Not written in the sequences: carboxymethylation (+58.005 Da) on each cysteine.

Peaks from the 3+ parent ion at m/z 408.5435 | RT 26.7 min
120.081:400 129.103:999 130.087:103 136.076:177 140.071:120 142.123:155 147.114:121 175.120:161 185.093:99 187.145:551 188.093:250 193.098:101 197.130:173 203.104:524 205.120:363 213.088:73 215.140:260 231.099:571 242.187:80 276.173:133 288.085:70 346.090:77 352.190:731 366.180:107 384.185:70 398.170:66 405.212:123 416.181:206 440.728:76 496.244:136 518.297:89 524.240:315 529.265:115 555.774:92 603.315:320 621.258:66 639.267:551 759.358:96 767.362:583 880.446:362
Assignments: no assignments
Rank 1: unidentified
Observed mass: 1222.609 Da

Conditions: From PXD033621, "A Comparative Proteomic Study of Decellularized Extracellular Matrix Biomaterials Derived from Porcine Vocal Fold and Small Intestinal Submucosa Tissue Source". This sample is of Sus scrofa origin. Sample details: material: vocal fold; treatment: decellularized. Proteolysis: trypsin. Acquisition was done on Orbitrap Fusion.